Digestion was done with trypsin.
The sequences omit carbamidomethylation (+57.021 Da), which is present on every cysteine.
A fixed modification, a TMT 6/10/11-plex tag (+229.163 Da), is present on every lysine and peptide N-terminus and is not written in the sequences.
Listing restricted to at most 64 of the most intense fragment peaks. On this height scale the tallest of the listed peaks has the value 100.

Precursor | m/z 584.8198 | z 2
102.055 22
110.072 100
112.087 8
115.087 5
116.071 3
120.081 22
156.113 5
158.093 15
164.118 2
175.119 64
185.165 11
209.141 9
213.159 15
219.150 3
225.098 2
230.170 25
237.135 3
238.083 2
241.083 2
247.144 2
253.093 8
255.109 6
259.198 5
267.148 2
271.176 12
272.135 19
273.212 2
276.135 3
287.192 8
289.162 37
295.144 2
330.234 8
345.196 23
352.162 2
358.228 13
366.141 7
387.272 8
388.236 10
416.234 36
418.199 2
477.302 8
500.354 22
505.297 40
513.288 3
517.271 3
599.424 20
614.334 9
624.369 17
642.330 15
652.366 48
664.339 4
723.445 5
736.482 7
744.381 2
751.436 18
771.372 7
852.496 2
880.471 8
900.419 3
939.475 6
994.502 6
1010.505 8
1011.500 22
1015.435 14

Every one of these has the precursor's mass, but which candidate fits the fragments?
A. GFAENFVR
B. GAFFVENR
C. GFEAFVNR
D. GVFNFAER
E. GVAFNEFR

B; GAFFVENR. b and y ions matched to peaks: 5 for A, 12 for B, 6 for C, 3 for D and 3 for E.

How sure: 99%
Ions assigned:
m/z 175.12: y1+
m/z 289.16: y2+
m/z 418.20: y3+
m/z 517.27: y4+
m/z 664.34: y5+
m/z 287.19: b1+
m/z 358.23: b2+
m/z 505.30: b3+
m/z 652.37: b4+
m/z 751.44: b5+
m/z 880.47: b6+
m/z 994.50: b7+
m/z 158.09: y1-NH3+
m/z 272.14: y2-NH3+
m/z 259.20: a1+
m/z 330.23: a2+
m/z 477.30: a3+
m/z 624.37: a4+
m/z 102.06: E immonium
m/z 112.09: R-NH3 immonium
m/z 120.08: F immonium
m/z 230.17: tag ion